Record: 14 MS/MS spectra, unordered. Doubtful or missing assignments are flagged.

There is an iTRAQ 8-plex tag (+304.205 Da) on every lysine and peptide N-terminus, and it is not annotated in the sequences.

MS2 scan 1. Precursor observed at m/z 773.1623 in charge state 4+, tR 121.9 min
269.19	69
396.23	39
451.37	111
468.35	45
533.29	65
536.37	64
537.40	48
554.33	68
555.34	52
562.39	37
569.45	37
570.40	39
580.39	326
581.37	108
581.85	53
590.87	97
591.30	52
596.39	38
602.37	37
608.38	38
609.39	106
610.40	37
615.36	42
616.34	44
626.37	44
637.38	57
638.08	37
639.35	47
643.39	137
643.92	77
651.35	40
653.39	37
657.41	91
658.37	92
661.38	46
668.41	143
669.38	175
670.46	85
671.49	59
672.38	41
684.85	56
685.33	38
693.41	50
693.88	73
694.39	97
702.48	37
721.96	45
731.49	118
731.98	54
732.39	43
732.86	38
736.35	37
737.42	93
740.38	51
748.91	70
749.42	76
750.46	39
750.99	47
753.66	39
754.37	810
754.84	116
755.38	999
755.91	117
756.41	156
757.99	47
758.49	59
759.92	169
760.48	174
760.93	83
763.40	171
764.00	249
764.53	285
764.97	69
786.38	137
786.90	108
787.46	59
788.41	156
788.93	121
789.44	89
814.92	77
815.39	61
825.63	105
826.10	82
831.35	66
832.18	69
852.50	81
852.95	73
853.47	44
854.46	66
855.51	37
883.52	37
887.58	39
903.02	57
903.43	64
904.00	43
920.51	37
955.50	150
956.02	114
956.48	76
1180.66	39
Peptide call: YLSSVSSQETQGGPLAPMTGTIEK
Confidence in the match: 99%
Chemical formula: C120[13C]14H221N33[15N]2O45S
Precursor mass error: -0.4 ppm
Share of listed intensity explained: 32%
Protein match: Methylcrotonoyl-CoA carboxylase subunit alpha, mitochondrial (MCCC1, Q96RQ3)
Position in protein: 636-659
Marked peaks: 451.37 y(1) | 468.35 b(1) | 562.39 y(2)-H2O | 580.39 y(2) | 590.87 y(8)++ | 643.39 b(9)++ | 668.41 b(3) | 693.41 y(3) | 731.49 y(11)++ | 737.42 b(4)-H2O | 755.38 b(4) | 759.92 y(12)++ | 786.38 b(12)++ | 788.41 y(13)++ | 852.50 y(14)++ | 854.46 b(5) | 855.51 b(5) M+1 | 903.02 y(15)++ | 955.50 b(16)++ | 1180.66 y(8)

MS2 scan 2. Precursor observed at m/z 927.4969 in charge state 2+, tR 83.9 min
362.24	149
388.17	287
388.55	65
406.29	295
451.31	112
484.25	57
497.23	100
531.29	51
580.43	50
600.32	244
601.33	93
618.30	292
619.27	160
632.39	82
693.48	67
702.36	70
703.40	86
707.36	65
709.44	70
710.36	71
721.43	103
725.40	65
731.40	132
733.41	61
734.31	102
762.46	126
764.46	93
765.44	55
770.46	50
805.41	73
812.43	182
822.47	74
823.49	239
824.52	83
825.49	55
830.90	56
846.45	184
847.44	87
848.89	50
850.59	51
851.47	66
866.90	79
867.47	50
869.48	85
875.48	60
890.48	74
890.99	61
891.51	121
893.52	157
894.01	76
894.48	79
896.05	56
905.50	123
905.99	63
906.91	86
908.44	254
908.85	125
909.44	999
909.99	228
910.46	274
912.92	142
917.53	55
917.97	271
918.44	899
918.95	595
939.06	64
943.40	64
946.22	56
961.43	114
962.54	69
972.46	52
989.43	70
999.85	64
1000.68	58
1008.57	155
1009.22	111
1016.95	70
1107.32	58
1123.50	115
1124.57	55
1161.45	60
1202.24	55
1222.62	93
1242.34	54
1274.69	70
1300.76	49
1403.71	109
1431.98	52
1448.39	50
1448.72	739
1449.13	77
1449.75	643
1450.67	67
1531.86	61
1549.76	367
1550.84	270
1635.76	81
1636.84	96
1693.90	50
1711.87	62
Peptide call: TPEVDDEALEK
Confidence in the match: 99%
Chemical formula: C66[13C]14H132N18[15N]2O29
Precursor mass error: -4.7 ppm
Share of listed intensity explained: 29%
Protein match: Beta-lactoglobulin (LGB, P02754)
Position in protein: 141-151
Marked peaks: 406.29 b(1) | 451.31 y(1) | 580.43 y(2) | 632.39 b(3) | 693.48 y(3) | 703.40 a(4) | 731.40 b(4) | 764.46 y(4) | 765.44 y(4) M+1 | 846.45 b(5) | 847.44 b(5) M+1 | 875.48 y(5)-H2O | 893.52 y(5) | 918.44 precursor-H2O++ | 943.40 b(6)-H2O | 961.43 b(6) | 962.54 b(6) M+1 | 1008.57 y(6) | 1123.50 y(7) | 1124.57 y(7) M+1 | 1161.45 b(8) | 1222.62 y(8) | 1274.69 b(9) | 1403.71 b(10) | 1448.72 y(10)

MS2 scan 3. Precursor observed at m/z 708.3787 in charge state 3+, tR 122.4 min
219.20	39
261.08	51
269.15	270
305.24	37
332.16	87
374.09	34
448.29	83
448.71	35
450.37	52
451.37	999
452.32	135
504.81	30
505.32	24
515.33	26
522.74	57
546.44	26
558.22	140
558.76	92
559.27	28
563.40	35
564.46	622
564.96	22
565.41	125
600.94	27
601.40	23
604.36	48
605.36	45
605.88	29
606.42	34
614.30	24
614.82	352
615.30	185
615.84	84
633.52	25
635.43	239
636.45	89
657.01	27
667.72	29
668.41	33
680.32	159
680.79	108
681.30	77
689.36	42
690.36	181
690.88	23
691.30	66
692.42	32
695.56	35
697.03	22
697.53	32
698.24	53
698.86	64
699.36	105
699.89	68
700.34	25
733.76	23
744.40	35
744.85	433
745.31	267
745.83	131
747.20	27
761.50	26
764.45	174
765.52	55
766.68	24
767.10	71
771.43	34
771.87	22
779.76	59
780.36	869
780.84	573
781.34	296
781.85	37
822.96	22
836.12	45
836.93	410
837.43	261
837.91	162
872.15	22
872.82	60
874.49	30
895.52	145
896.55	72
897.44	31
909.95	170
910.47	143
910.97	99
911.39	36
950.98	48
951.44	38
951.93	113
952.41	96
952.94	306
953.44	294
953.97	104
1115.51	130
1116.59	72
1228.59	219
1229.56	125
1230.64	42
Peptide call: SYLNM[Oxidation]DAIMEAIK
Confidence in the match: 99%
Chemical formula: C79[13C]14H155N21[15N]2O28S2
Precursor mass error: -5.7 ppm
Share of listed intensity explained: 47%
Protein match: Propionyl-CoA carboxylase alpha chain, mitochondrial (PCCA, P05165)
Position in protein: 120-132
Marked peaks: 448.29 y(5)++ | 451.37 y(1) | 452.32 y(1) M+1 | 504.81 y(6)++ | 522.74 b(6)++ | 558.22 b(7)++ | 564.46 y(2) | 614.82 b(8)++ | 635.43 y(3) | 636.45 y(3) M+1 | 668.41 b(3) | 680.32 b(9)++ | 744.85 b(10)++ | 764.45 y(4) | 765.52 y(4) M+1 | 780.36 b(11)++ | 836.93 b(12)++ | 895.52 y(5) | 896.55 y(5) M+1 | 1115.51 b(7) | 1116.59 b(7) M+1 | 1228.59 b(8) | 1229.56 b(8) M+1

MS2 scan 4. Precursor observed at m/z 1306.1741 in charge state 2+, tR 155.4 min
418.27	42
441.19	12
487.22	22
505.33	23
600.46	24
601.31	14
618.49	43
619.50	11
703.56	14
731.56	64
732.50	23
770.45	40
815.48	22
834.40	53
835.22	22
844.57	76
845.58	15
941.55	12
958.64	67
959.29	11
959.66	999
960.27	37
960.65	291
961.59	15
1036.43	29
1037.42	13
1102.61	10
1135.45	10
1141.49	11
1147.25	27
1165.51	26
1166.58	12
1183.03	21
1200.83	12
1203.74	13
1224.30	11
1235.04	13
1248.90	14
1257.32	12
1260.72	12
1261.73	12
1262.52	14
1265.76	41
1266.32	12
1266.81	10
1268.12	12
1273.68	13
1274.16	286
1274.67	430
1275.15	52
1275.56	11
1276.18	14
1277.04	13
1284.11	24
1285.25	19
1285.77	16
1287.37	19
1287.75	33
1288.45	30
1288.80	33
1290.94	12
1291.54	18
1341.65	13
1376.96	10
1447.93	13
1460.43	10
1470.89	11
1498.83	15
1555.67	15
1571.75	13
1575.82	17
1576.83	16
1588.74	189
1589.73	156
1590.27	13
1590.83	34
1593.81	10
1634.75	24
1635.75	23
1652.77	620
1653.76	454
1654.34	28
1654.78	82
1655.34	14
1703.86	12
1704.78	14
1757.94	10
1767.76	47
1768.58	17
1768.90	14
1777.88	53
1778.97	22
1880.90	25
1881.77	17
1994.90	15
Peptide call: ISLLLDPGSFVESDM[Oxidation]FVEHR
Confidence in the match: 98%
Chemical formula: C110[13C]7H183N28[15N]O36S
Precursor mass error: +1.1 ppm
Share of listed intensity explained: 52%
Protein match: Propionyl-CoA carboxylase beta chain, mitochondrial (PCCB, P05166)
Position in protein: 70-89
Marked peaks: 418.27 b(1) | 487.22 b(2)-H2O | 505.33 b(2) | 600.46 b(3)-H2O | 618.49 b(3) | 619.50 b(3) M+1 | 731.56 b(4) | 732.50 b(4) M+1 | 834.40 y(6) | 835.22 y(6) M+1 | 844.57 b(5) | 845.58 b(5) M+1 | 959.66 b(6) | 1036.43 y(8) | 1037.42 y(8) M+1 | 1165.51 y(9) | 1166.58 y(9) M+1 | 1634.75 y(14)-H2O | 1652.77 y(14) | 1653.76 y(14) M+1 | 1767.76 y(15) | 1768.58 y(15) M+1 | 1777.88 b(14) | 1778.97 b(14) M+1 | 1880.90 y(16) | 1881.77 y(16) M+1

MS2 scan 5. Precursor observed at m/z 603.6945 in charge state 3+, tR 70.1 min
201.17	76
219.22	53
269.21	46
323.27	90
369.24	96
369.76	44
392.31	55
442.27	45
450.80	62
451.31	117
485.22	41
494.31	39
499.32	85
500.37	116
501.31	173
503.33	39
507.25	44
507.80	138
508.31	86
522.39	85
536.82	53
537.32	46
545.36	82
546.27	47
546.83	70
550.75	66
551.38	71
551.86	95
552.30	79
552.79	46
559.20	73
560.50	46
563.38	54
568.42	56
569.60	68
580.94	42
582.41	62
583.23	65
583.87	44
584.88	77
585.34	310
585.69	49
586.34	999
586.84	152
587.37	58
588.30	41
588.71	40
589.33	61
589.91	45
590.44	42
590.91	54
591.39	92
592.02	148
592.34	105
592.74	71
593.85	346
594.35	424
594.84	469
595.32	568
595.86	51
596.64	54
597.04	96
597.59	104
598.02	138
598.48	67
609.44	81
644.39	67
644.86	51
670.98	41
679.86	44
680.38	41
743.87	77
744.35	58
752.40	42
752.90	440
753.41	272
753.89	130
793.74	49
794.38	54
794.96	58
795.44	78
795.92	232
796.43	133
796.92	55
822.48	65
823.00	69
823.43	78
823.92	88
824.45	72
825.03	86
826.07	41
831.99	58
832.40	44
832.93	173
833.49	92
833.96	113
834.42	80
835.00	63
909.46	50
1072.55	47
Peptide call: KYNWSAK
Confidence in the match: 90%
Chemical formula: C63[13C]21H133N20[15N]3O20
Precursor mass error: -5.3 ppm
Share of listed intensity explained: 11%
Protein match: Large ribosomal subunit protein eL37 (RPL37, P61927)
Position in protein: 46-52
Marked peaks: 369.24 b(1)++ | 451.31 y(1) | 507.80 b(3)++ | 522.39 y(2) | 536.82 y(6)++ | 591.39 y(3)-H2O | 592.02 b(4)-H2O++ | 598.02 precursor-H2O+++ | 609.44 y(3) | 795.44 y(4) | 909.46 y(5) | 1072.55 y(6)

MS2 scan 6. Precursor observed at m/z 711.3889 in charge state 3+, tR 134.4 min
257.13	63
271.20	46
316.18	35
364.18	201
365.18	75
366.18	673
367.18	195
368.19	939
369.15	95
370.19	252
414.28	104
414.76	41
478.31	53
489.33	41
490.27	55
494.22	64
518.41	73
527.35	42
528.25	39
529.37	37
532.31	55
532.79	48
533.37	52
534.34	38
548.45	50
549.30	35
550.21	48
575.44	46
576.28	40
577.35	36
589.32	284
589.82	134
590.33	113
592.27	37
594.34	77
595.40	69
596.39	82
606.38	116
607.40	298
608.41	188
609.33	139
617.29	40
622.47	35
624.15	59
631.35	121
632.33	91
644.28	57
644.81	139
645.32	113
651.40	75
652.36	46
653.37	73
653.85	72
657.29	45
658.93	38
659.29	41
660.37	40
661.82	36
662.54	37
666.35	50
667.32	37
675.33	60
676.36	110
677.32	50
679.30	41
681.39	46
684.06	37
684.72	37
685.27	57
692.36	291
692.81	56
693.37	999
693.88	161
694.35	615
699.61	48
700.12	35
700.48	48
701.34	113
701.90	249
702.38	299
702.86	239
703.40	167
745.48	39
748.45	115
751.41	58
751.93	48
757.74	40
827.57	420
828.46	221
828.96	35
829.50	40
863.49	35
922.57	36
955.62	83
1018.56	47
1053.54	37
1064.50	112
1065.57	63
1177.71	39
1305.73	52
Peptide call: TYYMSGGLQPVPIVFR
Confidence in the match: 90%
Chemical formula: C93[13C]7H154N23[15N]O25S
Precursor mass error: +0.3 ppm
Share of listed intensity explained: 23%
Protein match: Pyruvate dehydrogenase E1 component subunit beta, mitochondrial (PDHB, P11177)
Position in protein: 130-145
Marked peaks: 366.18 y(6)++ | 414.28 y(7)++ | 478.31 y(8)++ | 589.32 b(8)++ | 631.35 y(5) | 701.34 y(13)++ | 701.90 b(10)++ | 827.57 y(7) | 828.46 y(7) M+1 | 863.49 b(4) | 955.62 y(8) | 1064.50 b(7) | 1065.57 b(7) M+1 | 1177.71 b(8) | 1305.73 b(9)

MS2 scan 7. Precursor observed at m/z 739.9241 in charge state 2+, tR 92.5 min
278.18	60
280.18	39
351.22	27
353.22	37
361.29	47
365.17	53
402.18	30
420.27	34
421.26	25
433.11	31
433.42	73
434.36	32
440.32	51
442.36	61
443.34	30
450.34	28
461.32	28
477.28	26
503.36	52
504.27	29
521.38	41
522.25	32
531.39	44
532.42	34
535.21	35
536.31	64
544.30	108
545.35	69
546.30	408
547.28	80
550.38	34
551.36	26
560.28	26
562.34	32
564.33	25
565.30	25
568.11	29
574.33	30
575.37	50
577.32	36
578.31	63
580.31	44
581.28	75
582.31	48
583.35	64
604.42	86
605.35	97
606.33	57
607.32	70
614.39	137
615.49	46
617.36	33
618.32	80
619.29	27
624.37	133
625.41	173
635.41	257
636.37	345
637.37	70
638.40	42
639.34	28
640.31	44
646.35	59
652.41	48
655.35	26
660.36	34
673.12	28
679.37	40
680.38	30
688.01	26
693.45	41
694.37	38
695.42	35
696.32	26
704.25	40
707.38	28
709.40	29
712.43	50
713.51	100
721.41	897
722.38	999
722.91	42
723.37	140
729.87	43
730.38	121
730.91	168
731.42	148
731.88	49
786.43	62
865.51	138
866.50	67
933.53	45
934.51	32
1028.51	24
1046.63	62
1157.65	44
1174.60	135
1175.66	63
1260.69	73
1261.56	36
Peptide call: QIFGDYK
Confidence in the match: 90%
Chemical formula: C55[13C]14H107N15[15N]2O18
Precursor mass error: -3.6 ppm
Share of listed intensity explained: 16%
Protein match: Myelin proteolipid protein (PLP1, P60201)
Position in protein: 99-105
Marked peaks: 546.30 b(2) | 547.28 b(2) M+1 | 614.39 y(2) | 615.49 y(2) M+1 | 693.45 b(3) | 712.43 y(3)-NH3 | 730.91 precursor-H2O++ | 786.43 y(4) | 865.51 b(5) | 866.50 b(5) M+1 | 933.53 y(5) | 934.51 y(5) M+1 | 1046.63 y(6)

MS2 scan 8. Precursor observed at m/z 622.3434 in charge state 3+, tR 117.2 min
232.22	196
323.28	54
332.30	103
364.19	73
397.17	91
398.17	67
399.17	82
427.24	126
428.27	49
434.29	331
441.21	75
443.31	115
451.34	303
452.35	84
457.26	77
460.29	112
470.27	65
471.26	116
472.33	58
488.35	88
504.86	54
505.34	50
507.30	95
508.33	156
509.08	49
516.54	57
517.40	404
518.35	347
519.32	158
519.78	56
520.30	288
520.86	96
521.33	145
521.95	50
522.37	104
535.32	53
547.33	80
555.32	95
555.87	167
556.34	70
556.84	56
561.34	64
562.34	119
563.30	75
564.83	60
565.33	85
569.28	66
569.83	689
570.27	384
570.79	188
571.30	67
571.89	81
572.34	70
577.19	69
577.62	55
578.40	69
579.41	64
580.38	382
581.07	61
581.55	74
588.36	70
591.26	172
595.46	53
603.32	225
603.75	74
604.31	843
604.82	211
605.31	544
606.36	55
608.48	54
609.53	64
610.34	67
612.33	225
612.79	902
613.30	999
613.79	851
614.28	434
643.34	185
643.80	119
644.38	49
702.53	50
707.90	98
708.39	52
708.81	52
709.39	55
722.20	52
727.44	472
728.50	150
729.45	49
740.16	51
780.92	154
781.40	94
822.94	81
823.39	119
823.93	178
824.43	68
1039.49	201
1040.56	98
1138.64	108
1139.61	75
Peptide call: GTNYLADVFEK
Confidence in the match: 90%
Chemical formula: C71[13C]14H133N19[15N]2O25
Precursor mass error: -5.8 ppm
Share of listed intensity explained: 23%
Protein match: Protein S100-A7 (S100A7, P31151)
Position in protein: 51-61
Marked peaks: 427.24 b(5)++ | 451.34 y(1) | 452.35 y(1) M+1 | 471.26 y(5)++ | 520.30 b(7)++ | 562.34 y(2)-H2O | 569.83 b(8)++ | 577.19 b(3) | 580.38 y(2) | 643.34 b(9)++ | 707.90 b(10)++ | 709.39 y(3)-H2O | 727.44 y(3) | 728.50 y(3) M+1 | 1039.49 b(7) | 1040.56 b(7) M+1 | 1138.64 b(8) | 1139.61 b(8) M+1

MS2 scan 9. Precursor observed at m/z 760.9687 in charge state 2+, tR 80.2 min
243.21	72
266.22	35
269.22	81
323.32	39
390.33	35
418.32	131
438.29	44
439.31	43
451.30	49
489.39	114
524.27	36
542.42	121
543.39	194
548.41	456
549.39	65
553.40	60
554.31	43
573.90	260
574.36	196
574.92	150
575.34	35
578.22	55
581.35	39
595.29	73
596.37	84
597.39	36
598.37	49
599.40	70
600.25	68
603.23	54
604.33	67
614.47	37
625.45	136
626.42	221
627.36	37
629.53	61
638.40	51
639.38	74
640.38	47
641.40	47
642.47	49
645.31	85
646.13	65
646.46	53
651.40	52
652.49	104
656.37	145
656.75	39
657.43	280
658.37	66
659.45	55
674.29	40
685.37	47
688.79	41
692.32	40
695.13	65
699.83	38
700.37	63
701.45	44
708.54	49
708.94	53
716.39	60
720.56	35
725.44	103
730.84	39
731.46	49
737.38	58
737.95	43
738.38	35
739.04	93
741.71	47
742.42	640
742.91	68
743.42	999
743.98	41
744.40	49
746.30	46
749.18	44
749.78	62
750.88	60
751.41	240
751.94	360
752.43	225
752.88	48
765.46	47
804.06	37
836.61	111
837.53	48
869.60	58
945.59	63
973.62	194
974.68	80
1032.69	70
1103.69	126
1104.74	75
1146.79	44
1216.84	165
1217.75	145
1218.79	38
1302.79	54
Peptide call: LAYIAHPK
Confidence in the match: 98%
Chemical formula: C58[13C]14H117N17[15N]2O16
Precursor mass error: -7.1 ppm
Share of listed intensity explained: 22%
Protein match: Large ribosomal subunit protein eL29 (RPL29, P47914)
Position in protein: 96-103
Marked peaks: 390.33 a(1) | 418.32 b(1) | 451.30 y(1) | 489.39 b(2) | 548.41 y(2) | 549.39 y(2) M+1 | 652.49 b(3) | 751.94 precursor-H2O++ | 765.46 b(4) | 836.61 b(5) | 837.53 b(5) M+1 | 869.60 y(5) | 945.59 a(6) | 973.62 b(6) | 974.68 b(6) M+1 | 1032.69 y(6) | 1103.69 y(7) | 1104.74 y(7) M+1

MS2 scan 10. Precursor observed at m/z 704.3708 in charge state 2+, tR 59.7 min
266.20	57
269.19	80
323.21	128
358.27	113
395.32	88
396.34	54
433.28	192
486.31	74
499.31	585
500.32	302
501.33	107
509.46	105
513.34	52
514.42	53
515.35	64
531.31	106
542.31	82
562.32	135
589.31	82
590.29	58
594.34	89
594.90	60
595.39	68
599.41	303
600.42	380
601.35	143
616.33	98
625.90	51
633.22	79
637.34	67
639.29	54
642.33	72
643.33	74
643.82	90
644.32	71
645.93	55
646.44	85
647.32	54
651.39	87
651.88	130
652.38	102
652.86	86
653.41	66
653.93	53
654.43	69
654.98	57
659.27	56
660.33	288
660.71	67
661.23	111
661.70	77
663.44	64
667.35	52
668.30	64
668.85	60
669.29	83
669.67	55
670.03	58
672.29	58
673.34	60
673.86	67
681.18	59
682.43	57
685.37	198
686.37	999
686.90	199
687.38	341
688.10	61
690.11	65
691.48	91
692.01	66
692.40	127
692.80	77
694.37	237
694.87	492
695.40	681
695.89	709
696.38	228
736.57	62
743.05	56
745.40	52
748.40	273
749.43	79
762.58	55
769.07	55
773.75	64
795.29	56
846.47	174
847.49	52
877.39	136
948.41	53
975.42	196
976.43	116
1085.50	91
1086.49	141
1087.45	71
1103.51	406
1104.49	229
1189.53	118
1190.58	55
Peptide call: QEADEATLAR
Confidence in the match: 98%
Chemical formula: C51[13C]7H98N17[15N]O22
Precursor mass error: -2.7 ppm
Share of listed intensity explained: 21%
Protein match: Glial fibrillary acidic protein (GFAP, P14136)
Position in protein: 174-183
Marked peaks: 266.20 y(5)++ | 433.28 b(1) | 513.34 y(5)-H2O | 531.31 y(5) | 562.32 b(2) | 616.33 b(3)-NH3 | 642.33 y(6)-H2O | 643.33 y(6)-NH3 | 660.33 y(6) | 695.40 precursor-H2O++ | 748.40 b(4) | 749.43 b(4) M+1 | 846.47 y(8) | 847.49 y(8) M+1 | 877.39 b(5) | 948.41 b(6) | 975.42 y(9) | 976.43 y(9) M+1

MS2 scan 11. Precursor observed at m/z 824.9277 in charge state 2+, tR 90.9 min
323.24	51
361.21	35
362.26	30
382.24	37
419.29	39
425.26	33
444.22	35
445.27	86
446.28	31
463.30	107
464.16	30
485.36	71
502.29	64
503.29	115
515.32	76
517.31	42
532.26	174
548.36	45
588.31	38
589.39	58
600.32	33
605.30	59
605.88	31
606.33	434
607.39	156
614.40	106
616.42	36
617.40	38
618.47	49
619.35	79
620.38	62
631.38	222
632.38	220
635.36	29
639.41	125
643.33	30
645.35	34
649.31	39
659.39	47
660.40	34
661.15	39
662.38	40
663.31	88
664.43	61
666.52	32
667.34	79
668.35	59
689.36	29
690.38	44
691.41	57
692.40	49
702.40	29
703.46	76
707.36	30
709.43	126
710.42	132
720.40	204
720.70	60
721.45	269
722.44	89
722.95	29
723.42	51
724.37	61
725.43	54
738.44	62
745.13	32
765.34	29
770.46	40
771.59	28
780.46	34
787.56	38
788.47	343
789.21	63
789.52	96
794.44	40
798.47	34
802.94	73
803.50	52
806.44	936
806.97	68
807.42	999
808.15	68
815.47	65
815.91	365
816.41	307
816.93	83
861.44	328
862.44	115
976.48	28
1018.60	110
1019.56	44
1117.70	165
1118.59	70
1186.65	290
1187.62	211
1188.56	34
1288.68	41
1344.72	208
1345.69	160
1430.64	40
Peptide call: GTPLDTEVPMER
Confidence in the match: 99%
Chemical formula: C63[13C]7H117N18[15N]O24S
Precursor mass error: -2.2 ppm
Share of listed intensity explained: 29%
Protein match: Pyruvate carboxylase, mitochondrial (PC, P11498)
Position in protein: 819-830
Marked peaks: 362.26 b(1) | 445.27 b(2)-H2O | 446.28 b(2)-H2O M+1 | 463.30 b(2) | 464.16 b(2) M+1 | 515.32 y(4)-NH3 | 532.26 y(4) | 614.40 y(5)-NH3 | 631.38 y(5) | 645.35 a(4) | 770.46 b(5)-H2O | 788.47 b(5) | 815.91 precursor-H2O++ | 861.44 y(7) | 862.44 y(7) M+1 | 976.48 y(8) | 1018.60 b(7) | 1019.56 b(7) M+1 | 1117.70 b(8) | 1118.59 b(8) M+1 | 1186.65 y(10) | 1187.62 y(10) M+1

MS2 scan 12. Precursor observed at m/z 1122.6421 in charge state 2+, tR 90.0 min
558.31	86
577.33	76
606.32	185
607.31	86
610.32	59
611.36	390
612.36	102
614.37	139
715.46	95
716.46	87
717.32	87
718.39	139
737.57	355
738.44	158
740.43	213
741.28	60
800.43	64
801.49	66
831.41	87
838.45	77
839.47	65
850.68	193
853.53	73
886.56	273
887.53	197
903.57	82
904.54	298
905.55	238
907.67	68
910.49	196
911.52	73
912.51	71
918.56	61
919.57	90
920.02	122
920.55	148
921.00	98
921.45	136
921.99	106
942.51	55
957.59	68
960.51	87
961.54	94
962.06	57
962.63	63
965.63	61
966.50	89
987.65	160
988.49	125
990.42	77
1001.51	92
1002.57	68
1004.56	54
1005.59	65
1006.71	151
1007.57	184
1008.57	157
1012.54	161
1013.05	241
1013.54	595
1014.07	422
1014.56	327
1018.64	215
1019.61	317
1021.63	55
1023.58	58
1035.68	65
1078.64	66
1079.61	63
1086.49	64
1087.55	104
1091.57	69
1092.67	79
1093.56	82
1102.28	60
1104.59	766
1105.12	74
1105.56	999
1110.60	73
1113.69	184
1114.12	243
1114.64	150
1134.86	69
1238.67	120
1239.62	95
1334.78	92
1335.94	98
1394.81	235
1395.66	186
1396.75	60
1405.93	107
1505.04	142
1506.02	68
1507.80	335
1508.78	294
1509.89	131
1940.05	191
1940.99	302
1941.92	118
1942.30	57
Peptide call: KLGVQTVAVYSEADR
Confidence in the match: 99%
Chemical formula: C85[13C]14H166N26[15N]2O30
Precursor mass error: -1.7 ppm
Share of listed intensity explained: 25%
Protein match: Methylcrotonoyl-CoA carboxylase subunit alpha, mitochondrial (MCCC1, Q96RQ3)
Position in protein: 70-84
Marked peaks: 577.33 y(5) | 737.57 b(1) | 738.44 b(1) M+1 | 740.43 y(6) | 741.28 y(6) M+1 | 850.68 b(2) | 907.67 b(3) | 910.49 y(8) | 911.52 y(8) M+1 | 1006.71 b(4) | 1035.68 b(14)++ | 1092.67 y(10)-H2O | 1093.56 y(10)-NH3 | 1110.60 y(10) | 1113.69 precursor-H2O++ | 1134.86 b(5) | 1238.67 y(11) | 1239.62 y(11) M+1 | 1334.78 b(7) | 1394.81 y(13) | 1395.66 y(13) M+1 | 1405.93 b(8) | 1505.04 b(9) | 1506.02 b(9) M+1 | 1507.80 y(14) | 1508.78 y(14) M+1

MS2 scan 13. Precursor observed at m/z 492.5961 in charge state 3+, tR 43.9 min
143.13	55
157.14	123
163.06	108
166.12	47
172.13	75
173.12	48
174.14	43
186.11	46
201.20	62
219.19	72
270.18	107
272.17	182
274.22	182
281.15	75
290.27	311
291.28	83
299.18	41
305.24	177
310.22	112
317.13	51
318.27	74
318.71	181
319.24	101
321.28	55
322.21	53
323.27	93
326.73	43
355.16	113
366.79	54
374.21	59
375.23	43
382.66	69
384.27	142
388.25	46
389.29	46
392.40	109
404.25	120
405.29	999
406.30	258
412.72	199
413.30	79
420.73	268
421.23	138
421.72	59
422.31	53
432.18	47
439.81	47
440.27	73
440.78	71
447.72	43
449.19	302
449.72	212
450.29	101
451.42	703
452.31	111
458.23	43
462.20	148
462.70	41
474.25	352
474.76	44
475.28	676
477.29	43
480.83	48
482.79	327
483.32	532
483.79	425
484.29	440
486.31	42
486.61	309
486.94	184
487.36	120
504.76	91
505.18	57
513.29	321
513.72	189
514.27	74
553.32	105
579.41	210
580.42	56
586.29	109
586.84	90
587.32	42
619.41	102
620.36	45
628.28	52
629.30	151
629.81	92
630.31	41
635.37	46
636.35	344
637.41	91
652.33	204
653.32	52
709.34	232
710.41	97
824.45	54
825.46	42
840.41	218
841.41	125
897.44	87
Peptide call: FAEDEEK
Confidence in the match: 70%
Also possible: SLDM[Oxidation]EEK (prob. 15%)
Different peptides fit this precursor.
Marked peaks for the leading candidate: 355.16 y(3)++ | 384.27 b(4)++ | 412.72 y(4)++ | 449.19 b(5)++ | 451.42 y(1) | 477.29 y(5)++ | 486.61 precursor-H2O+++ | 652.33 b(3) | 653.32 b(3) M+1 | 709.34 y(3) | 710.41 y(3) M+1 | 824.45 y(4)

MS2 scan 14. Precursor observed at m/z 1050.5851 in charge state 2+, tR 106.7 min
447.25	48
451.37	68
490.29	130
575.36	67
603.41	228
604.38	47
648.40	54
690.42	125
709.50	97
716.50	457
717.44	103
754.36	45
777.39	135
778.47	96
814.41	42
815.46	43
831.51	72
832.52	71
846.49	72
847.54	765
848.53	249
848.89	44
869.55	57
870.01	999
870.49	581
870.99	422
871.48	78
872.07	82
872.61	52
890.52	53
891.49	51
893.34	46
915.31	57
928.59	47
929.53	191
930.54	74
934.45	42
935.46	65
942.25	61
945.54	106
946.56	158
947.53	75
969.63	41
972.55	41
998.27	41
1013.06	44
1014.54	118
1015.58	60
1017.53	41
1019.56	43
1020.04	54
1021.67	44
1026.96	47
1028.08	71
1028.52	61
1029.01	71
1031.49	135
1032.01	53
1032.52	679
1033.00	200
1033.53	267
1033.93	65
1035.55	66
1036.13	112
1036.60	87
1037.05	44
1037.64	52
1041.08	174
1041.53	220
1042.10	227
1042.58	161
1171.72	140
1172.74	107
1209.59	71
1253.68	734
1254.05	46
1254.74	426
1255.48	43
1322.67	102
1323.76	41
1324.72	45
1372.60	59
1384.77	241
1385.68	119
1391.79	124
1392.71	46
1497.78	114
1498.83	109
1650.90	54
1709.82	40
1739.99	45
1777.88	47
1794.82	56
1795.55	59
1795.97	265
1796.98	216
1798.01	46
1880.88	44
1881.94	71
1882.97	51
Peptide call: GQILMPNIGYGSNK
Confidence in the match: 99%
Chemical formula: C79[13C]14H154N24[15N]2O26S
Precursor mass error: -4.9 ppm
Share of listed intensity explained: 41%
Protein match: Large ribosomal subunit protein eL32 (RPL32, P62910)
Position in protein: 51-64
Marked peaks: 451.37 y(1) | 490.29 b(2) | 575.36 a(3) | 603.41 b(3) | 604.38 b(3) M+1 | 709.50 y(4) | 716.50 b(4) | 717.44 b(4) M+1 | 847.54 b(5) | 848.53 b(5) M+1 | 870.01 y(13)++ | 929.53 y(6) | 930.54 y(6) M+1 | 1042.58 y(7) | 1171.72 b(8) | 1172.74 b(8) M+1 | 1253.68 y(9) | 1384.77 y(10) | 1385.68 y(10) M+1 | 1391.79 b(10) | 1392.71 b(10) M+1 | 1497.78 y(11) | 1498.83 y(11) M+1

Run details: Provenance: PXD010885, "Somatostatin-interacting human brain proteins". Species: Homo sapiens. Affinity capture interactome study identifying human brain proteins that bind somatostatin. Biotinylated SST28, SST14 and a truncated control peptide (SST14Δ7–10) were used as baits on streptavidin beads with frontal lobe extracts from three non-dementia brains; eluates were iTRAQ 8-plex labelled and pooled for relative quantitation. Recorded for this sample: material: brain frontal lobe extract; clinical group: non-dementia postmortem; extract: streptavidin affinity capture eluate with biotinylated somatostatin peptide baits; mixed baits: SST28, SST14, SST14Δ7–10 control. Peptides were produced with trypsin as the protease. The mass spectrometer used was Orbitrap Fusion ETD, with CID as the fragmentation method. Fragment m/z values are accurate only to about 0.5.